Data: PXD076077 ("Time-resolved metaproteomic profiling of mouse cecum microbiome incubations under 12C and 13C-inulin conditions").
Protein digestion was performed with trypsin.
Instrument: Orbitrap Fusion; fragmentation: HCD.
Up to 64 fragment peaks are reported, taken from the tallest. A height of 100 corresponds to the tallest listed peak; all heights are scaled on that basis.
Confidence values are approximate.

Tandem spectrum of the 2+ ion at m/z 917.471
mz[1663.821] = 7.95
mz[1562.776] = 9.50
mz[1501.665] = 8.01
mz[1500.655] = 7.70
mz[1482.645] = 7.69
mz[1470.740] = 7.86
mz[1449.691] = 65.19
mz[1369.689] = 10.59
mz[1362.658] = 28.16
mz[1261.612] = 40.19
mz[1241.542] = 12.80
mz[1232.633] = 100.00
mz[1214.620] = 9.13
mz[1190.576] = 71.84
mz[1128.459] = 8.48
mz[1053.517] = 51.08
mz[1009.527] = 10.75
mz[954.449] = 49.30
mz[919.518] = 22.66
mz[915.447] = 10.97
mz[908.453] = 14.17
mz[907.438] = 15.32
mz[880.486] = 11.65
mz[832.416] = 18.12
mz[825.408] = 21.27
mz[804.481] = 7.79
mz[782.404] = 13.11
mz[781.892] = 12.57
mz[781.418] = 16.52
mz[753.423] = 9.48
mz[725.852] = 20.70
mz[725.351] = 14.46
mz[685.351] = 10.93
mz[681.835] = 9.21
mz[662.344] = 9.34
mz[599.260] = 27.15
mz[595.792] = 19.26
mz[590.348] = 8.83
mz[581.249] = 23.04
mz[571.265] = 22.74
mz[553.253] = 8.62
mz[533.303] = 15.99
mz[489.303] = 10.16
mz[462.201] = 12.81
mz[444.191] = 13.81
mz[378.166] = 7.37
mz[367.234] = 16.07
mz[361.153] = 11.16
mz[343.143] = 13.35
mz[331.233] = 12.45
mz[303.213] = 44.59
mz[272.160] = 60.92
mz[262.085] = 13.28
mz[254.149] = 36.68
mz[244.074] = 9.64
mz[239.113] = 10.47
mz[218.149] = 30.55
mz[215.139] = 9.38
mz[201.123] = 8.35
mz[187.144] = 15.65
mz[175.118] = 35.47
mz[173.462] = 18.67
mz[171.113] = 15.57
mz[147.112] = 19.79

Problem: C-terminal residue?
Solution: Arginine, i.e. R.

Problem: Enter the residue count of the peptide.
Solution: Length: 16 residues.

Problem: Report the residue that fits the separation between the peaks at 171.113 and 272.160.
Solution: Difference 101.047, in line with threonine (T) (residue mass 101.048).

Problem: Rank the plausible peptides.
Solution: GITISTAHVEYETEKR, probability 99%

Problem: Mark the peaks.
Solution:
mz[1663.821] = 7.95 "y14"
mz[1562.776] = 9.50 "y13"
mz[1501.665] = 8.01 "unassigned"
mz[1500.655] = 7.70 "unassigned"
mz[1482.645] = 7.69 "unassigned"
mz[1470.740] = 7.86 "unassigned"
mz[1449.691] = 65.19 "y12"
mz[1369.689] = 10.59 "unassigned"
mz[1362.658] = 28.16 "y11"
mz[1261.612] = 40.19 "y10"
mz[1241.542] = 12.80 "unassigned"
mz[1232.633] = 100.00 "unassigned"
mz[1214.620] = 9.13 "unassigned"
mz[1190.576] = 71.84 "y9"
mz[1128.459] = 8.48 "unassigned"
mz[1053.517] = 51.08 "y8"
mz[1009.527] = 10.75 "b10"
mz[954.449] = 49.30 "y7"
mz[919.518] = 22.66 "unassigned"
mz[915.447] = 10.97 "unassigned"
mz[908.453] = 14.17 "unassigned"
mz[907.438] = 15.32 "unassigned"
mz[880.486] = 11.65 "b9"
mz[832.416] = 18.12 "y14²⁺"
mz[825.408] = 21.27 "y6"
mz[804.481] = 7.79 "unassigned"
mz[782.404] = 13.11 "unassigned"
mz[781.892] = 12.57 "y13²⁺"
mz[781.418] = 16.52 "b8"
mz[753.423] = 9.48 "a8"
mz[725.852] = 20.70 "y12²⁺ iso1"
mz[725.351] = 14.46 "y12²⁺"
mz[685.351] = 10.93 "unassigned"
mz[681.835] = 9.21 "y11²⁺"
mz[662.344] = 9.34 "y5"
mz[599.260] = 27.15 "unassigned"
mz[595.792] = 19.26 "y9²⁺"
mz[590.348] = 8.83 "unassigned"
mz[581.249] = 23.04 "unassigned"
mz[571.265] = 22.74 "unassigned"
mz[553.253] = 8.62 "unassigned"
mz[533.303] = 15.99 "y4"
mz[489.303] = 10.16 "unassigned"
mz[462.201] = 12.81 "unassigned"
mz[444.191] = 13.81 "unassigned"
mz[378.166] = 7.37 "unassigned"
mz[367.234] = 16.07 "b4-H2O"
mz[361.153] = 11.16 "unassigned"
mz[343.143] = 13.35 "unassigned"
mz[331.233] = 12.45 "unassigned"
mz[303.213] = 44.59 "y2"
mz[272.160] = 60.92 "b3"
mz[262.085] = 13.28 "unassigned"
mz[254.149] = 36.68 "b3-H2O"
mz[244.074] = 9.64 "unassigned"
mz[239.113] = 10.47 "unassigned"
mz[218.149] = 30.55 "unassigned"
mz[215.139] = 9.38 "int IT"
mz[201.123] = 8.35 "int IS"
mz[187.144] = 15.65 "int IT-CO"
mz[175.118] = 35.47 "y1"
mz[173.462] = 18.67 "unassigned"
mz[171.113] = 15.57 "b2"
mz[147.112] = 19.79 "unassigned"